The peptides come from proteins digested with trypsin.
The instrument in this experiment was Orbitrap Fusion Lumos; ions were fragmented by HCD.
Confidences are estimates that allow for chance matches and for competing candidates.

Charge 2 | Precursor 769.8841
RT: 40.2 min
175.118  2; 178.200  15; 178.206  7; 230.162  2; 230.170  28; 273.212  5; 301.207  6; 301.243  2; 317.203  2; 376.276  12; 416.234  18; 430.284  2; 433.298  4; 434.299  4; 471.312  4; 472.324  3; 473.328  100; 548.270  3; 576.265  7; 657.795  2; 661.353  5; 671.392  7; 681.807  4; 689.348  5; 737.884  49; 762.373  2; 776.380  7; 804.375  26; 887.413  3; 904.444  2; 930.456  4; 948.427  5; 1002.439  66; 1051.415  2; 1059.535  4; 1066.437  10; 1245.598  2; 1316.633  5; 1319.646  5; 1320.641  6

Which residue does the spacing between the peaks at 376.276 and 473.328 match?
Gap 97.052: proline (P), residue mass 97.053.

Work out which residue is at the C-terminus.
Lysine (K)

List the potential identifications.
[+229.1629]-ADC[+57.0215]LDM[+15.9949]DPK[+229.1629]
Confidence: 0.99

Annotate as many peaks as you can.
230.170,tag ion
273.212,a(1)
301.207,b(1)
376.276,y(1)
416.234,b(2)
473.328,y(2)
548.270,a(3)
576.265,b(3)
661.353,a(4)
671.392,y(4)-CH4SO
689.348,b(4)
737.884,parent-CH4SO++
776.380,a(5)
804.375,b(5)
887.413,b(6)-CH4SO
1002.439,b(7)-CH4SO
1059.535,y(7)-CH4SO
1066.437,b(7)

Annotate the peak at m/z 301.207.
You are looking at b(1) at m/z 301.207, which corresponds to the first residue (A), charge 1+.

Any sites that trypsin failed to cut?
There are none.

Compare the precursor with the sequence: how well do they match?
Against the calculated m/z of 769.8834, the error is +0.9 ppm.